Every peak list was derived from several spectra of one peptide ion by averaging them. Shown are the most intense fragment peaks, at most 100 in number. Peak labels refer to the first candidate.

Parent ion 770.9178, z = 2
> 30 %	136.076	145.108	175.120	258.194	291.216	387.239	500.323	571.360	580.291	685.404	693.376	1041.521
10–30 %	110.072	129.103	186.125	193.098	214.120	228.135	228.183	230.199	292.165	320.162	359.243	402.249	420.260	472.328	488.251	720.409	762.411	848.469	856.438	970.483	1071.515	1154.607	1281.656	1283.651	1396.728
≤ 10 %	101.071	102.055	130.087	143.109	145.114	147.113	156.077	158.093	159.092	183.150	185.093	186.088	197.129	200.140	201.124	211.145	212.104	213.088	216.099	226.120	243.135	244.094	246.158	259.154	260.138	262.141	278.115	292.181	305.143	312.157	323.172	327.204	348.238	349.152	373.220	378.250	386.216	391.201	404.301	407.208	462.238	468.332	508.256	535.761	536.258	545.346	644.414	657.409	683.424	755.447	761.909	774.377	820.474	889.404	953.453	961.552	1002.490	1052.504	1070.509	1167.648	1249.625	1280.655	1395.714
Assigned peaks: y1 (291.216), y2 (420.260), y3 (580.291), y4 (693.376), y5 (856.438), y6 (970.483), y7 (1041.521), y8 (1154.607), y9 (1283.651), b1 (258.194), b2 (387.239), b3 (500.323), b4 (571.360), b5 (685.404), b6 (848.469), b7 (961.552), y2-H2O (402.249), y6-NH3 (953.453), a1 (230.199), a2 (359.243), a3 (472.328), a5 (657.409), a6 (820.474), parent-NH3++ (762.411), int. AN-CO (158.093), int. AN (186.088), int. EL (243.135), int. NY (278.115), int. ANY (349.152), int. NYI (391.201), int. LANY (462.238), imm(E) (102.055), imm(Y) (136.076), tag ion (145.108)
Best hit: (itraq4)-LELANYIC(cam)EK(itraq4)
Chance of being right: 99%
Competing matches: n/a
Share of listed intensity explained: 61%

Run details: Taxon: Plasmodium falciparum. Fragmentation = HCD.